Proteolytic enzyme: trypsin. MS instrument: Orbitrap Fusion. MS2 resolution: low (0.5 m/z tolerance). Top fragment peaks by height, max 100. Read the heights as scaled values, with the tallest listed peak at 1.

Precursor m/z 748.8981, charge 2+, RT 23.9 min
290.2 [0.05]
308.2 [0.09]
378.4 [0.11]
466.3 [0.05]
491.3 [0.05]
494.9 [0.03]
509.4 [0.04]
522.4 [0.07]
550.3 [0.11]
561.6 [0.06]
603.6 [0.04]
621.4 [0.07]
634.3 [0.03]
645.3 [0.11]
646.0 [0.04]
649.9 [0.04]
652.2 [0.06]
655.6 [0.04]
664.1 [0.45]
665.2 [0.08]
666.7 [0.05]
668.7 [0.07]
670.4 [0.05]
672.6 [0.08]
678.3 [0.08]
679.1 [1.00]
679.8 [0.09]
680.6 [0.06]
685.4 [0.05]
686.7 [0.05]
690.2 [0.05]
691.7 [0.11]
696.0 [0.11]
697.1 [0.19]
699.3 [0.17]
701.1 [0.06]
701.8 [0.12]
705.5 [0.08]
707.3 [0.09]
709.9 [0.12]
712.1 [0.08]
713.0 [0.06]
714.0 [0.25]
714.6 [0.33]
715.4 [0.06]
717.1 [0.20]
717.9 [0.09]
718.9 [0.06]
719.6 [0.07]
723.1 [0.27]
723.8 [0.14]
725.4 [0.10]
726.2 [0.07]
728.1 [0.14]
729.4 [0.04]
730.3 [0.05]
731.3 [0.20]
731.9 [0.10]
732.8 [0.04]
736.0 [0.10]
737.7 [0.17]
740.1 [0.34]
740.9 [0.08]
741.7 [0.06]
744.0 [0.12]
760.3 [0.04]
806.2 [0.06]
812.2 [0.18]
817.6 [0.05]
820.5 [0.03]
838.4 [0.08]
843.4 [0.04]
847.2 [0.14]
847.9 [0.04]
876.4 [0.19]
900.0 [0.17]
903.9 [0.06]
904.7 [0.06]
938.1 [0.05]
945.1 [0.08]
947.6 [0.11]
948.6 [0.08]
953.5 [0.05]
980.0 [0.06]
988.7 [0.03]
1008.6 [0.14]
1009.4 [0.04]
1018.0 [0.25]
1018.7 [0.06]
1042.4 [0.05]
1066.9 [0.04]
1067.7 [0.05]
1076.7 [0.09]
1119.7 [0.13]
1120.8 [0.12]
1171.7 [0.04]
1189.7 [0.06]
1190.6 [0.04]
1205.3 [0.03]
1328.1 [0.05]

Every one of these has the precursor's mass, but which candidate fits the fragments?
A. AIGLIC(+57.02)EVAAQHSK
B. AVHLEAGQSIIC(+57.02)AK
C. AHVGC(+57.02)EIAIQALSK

The answer is B. Matched b and y ions per candidate: 2 for A, 15 for B and 7 for C.

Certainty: confident
Matched peaks:
b3-H2O: 290.2
b3: 308.2
y3: 378.4
y4: 491.3
a5: 522.4
b5: 550.3
b6: 621.4
y12(2+): 664.1
b7: 678.3
prec-H2O(2+): 740.1
y8 or b9-NH3: 876.4
y9: 947.6
y9 13C: 948.6
b10-H2O: 988.7
y10: 1076.7
b11: 1119.7
y11-H2O: 1171.7
y11: 1189.7
y11 13C: 1190.6